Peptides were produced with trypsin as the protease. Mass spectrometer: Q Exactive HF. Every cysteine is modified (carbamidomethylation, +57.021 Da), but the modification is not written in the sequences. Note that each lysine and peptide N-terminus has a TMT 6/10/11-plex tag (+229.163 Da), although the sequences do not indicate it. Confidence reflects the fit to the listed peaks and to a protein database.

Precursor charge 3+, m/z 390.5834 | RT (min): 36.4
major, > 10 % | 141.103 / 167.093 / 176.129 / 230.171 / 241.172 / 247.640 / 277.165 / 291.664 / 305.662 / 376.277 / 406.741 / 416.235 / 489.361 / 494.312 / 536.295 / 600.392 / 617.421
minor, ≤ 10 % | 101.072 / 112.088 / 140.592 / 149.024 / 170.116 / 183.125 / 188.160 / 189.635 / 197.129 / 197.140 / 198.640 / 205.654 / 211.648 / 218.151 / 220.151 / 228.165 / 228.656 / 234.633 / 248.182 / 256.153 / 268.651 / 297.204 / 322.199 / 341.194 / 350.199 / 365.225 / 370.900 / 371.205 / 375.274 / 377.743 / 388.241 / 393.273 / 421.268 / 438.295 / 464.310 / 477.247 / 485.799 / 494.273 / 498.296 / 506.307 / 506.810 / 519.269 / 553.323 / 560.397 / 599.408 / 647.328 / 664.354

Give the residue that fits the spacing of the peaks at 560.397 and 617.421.
Gap of 57.024 observed, consistent with residue mass 57.021 for glycine (G).

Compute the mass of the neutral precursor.
The value is 1168.728 Da, the product of (m/z − 1.00728) and 3.

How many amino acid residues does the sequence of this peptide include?
It has 7 residues.

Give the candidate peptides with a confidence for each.
PEPGAIK, 95%

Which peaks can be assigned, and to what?
tag ion = 230.17, y1 = 376.28, y2 = 489.36, b3 = 553.32, y3 = 560.40, y4-H2O = 599.41, y4-NH3 = 600.39, y4 = 617.42

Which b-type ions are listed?
b3.

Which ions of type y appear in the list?
y1, y2, y3 and y4.

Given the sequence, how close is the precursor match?
theoretical_mz=390.5813; error=+5.3 ppm.